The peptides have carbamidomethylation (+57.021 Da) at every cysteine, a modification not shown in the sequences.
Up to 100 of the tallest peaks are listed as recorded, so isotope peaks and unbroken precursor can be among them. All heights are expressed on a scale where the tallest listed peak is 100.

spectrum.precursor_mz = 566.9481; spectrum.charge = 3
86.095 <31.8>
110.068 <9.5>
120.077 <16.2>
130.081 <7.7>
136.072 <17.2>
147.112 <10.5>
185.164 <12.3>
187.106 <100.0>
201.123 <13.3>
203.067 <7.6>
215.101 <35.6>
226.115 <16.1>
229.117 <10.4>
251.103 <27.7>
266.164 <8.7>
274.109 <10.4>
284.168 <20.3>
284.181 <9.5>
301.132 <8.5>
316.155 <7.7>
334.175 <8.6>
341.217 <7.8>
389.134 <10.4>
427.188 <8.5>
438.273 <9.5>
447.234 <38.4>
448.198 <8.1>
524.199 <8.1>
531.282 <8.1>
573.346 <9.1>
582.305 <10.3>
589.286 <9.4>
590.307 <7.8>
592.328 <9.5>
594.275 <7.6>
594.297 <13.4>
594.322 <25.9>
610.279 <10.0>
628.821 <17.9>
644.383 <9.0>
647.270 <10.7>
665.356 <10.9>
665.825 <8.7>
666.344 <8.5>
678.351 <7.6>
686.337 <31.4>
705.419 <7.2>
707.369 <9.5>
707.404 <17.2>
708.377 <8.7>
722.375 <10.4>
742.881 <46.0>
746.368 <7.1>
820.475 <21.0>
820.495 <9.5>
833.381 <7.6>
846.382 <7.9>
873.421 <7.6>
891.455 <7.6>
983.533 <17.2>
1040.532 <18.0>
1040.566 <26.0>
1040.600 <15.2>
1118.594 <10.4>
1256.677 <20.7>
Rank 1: DVLDSEGYLLFYHK, probability 99%
Mods: none
Formula: C80H115N17O24
Monoisotopic mass: 1697.8301 Da
Precursor mass error: -4.5 ppm
Share of listed intensity explained: 49%
Bonds covered: 10 of 13
Order taken from the database: D1-V2, S5-E6
Assignments:
imm L/I	86.10
imm H	110.07
y1	147.11
a2	187.11
internal LD-CO	201.12
internal DS	203.07
b2	215.10
internal LD	229.12
y2	284.17
internal YH	301.13
internal GYL	334.18
y3	447.23
internal FYH	448.20
y4	594.30
y10++	628.82
y11++	686.34
y12++	742.88
y6	820.48
y7	983.53
y8	1040.57

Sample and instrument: The sample under study is from Homo sapiens. Sample conditions: material: induced pluripotent stem cells; strain: 32R1-P32. Digestion protease: trypsin. Mass spectrometer: TripleTOF 5600.